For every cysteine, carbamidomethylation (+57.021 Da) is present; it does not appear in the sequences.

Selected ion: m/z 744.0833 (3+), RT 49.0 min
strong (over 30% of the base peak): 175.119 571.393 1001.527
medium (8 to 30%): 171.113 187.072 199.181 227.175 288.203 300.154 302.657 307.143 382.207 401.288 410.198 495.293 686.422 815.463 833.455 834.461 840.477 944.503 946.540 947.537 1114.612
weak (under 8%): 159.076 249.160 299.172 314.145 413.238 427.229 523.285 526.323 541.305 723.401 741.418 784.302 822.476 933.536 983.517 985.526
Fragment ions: 1001.53 y9 | 571.39 y5 | 175.12 y1 | 199.18 a2 | 1114.61 y10 | 815.46 y7 | 686.42 y6 | 944.50 y8 | 401.29 y3 | 227.18 b2 | 288.20 y2 | 171.11 GI internal | 187.07 EG internal | 300.15 LEG internal | 840.48 b8 | 299.17 GIQ internal | 413.24 b4 | 983.52 y9-H2O | 526.32 b5 | 985.53 b9-H2O | 822.48 b8-H2O | 723.40 b7-H2O | 159.08 EG-CO internal | 741.42 b7
Top hit: LLEGIQSVYILGEEDGLIIR (confident, 99%)
Modified residues: none | Formula: C101H168N24O32 | Mass error: +1.1 ppm | Explained intensity: 77% | Backbone bonds with an ion: 14 of 19 | Precursor neutral mass: 2229.228 Da

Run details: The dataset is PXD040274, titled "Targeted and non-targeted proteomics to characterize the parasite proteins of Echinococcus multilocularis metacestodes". Origin (species): Echinococcus multilocularis. The peptides come from proteins digested with trypsin. Precursors were fragmented using HCD.